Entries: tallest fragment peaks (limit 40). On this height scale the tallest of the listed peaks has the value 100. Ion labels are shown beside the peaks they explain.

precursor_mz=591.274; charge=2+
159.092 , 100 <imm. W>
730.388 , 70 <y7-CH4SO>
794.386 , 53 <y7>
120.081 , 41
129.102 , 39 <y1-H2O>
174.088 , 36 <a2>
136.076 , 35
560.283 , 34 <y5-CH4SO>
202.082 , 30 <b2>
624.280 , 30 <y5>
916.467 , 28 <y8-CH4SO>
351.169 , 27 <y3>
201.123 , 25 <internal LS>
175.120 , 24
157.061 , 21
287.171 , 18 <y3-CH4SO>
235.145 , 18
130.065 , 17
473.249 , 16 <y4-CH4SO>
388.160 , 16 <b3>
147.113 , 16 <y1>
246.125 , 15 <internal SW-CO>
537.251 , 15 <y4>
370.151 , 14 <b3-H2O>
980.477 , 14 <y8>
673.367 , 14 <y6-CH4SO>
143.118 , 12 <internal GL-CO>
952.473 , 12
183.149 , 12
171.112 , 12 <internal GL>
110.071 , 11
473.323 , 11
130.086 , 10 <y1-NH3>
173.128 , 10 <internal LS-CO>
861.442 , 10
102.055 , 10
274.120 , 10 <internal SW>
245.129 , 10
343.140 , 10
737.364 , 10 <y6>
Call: NSWGLSWGM[Oxidation]K
Match confidence: 99%
Formula: C53H76N14O15S
Monoisotopic mass: 1180.5335 Da
Bond coverage: 7 of 9
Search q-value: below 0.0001
Source protein: Peptidase C1A papain C-terminal domain-containing protein (DPMN_033259, A0A9D4M5E5)
Location: 169-178
Measured neutral mass: 1180.533 Da
Order not shown by the fragments: N1-S2, G8-M9

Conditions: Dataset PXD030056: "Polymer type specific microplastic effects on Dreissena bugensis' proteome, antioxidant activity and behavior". Source species: Dreissena rostriformis bugensis. Digest: trypsin. These spectra were measured on Q Exactive HF-X.